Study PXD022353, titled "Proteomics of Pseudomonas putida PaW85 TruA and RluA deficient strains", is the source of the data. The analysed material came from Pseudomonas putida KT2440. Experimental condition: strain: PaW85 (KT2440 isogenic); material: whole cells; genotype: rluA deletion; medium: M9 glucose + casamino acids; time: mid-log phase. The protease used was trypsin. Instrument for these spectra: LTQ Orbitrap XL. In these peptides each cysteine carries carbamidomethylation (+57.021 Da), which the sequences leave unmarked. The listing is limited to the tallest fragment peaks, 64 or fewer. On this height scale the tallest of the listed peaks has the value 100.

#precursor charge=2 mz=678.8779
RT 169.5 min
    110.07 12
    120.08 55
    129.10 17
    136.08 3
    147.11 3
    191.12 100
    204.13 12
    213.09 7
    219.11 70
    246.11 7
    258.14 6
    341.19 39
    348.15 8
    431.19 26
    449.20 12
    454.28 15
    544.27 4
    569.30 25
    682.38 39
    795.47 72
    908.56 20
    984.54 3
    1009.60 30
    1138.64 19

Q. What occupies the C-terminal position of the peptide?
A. K, that is, lysine.

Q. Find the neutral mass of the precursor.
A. 1355.741 Da, which is the difference m/z − 1.00728 multiplied by 2.

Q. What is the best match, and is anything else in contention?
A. AFETILLDIHGK [secure]

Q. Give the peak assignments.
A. immonium H = 110.07 | immonium F = 120.08 | y(1)-H2O = 129.10 | y(1) = 147.11 | a(2) = 191.12 | y(2) = 204.13 | b(2) = 219.11 | y(3) = 341.19 | b(3) = 348.15 | b(4)-H2O = 431.19 | b(4) = 449.20 | y(4) = 454.28 | b(5)-H2O = 544.27 | y(5) = 569.30 | y(6) = 682.38 | y(7) = 795.47 | y(8) = 908.56 | y(9) = 1009.60 | y(10) = 1138.64

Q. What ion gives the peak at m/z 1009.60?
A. The peak at m/z 1009.60 belongs to y(9), i.e. the last 9 residues (TILLDIHGK), charge 1+.

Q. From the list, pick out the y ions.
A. y1, y2, y3, y4, y5, y6, y7, y8, y9 and y10.

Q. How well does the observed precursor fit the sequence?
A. The calculated m/z is 678.8797, so the error is -2.7 ppm.

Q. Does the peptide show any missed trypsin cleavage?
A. No site was missed.